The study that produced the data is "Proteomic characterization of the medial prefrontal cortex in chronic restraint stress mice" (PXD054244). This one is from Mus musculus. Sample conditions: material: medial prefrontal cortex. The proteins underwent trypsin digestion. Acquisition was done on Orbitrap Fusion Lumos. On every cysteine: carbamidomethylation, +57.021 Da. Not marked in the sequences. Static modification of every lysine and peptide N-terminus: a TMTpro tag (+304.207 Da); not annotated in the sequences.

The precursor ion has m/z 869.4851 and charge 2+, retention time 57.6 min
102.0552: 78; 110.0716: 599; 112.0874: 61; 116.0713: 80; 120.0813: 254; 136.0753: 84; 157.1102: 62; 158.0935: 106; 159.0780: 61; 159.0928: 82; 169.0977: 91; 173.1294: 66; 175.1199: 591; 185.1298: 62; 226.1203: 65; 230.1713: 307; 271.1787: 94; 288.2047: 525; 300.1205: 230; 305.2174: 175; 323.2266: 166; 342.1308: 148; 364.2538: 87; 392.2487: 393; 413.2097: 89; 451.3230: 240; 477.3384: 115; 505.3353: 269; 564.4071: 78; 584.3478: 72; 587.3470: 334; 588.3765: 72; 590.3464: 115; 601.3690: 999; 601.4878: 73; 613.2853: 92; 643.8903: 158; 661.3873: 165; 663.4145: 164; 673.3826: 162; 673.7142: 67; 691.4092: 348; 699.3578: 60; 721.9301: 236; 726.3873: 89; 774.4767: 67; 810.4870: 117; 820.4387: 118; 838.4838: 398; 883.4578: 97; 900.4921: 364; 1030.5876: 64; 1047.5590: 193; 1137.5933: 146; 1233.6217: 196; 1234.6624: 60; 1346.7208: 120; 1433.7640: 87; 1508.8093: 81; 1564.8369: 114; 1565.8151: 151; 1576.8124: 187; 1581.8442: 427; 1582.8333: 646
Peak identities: {"y1": 175.1199, "y2": 288.2047, "y5": 601.3690, "y8": 900.4921, "y9": 1047.5590, "y10": 1233.6217, "y11": 1346.7208, "b1": 392.2487, "b2": 505.3353, "b3": 691.4092, "b4": 838.4838, "b7": 1137.5933, "y1-H2O": 157.1102, "y1-NH3": 158.0935, "y2-NH3": 271.1787, "y5-NH3": 584.3478, "y8-NH3": 883.4578, "a1": 364.2538, "a2": 477.3384, "a3": 663.4145, "a4": 810.4870, "int LA": 185.1298, "int PSD": 300.1205, "int PSDLAE": 613.2853, "immonium E": 102.0552, "immonium R-NH3": 112.0874, "immonium F": 120.0813, "immonium W": 159.0928, "tag ion": 305.2174}
Peptide candidates:
1. SLWFPSDLAELR 99%
Chemical formula: C75[13C]7H125N17[15N]2O22
Error: +7.7 ppm
Intensity explained: 54%
Bond coverage: 7 of 11
Protein's organism: Mus musculus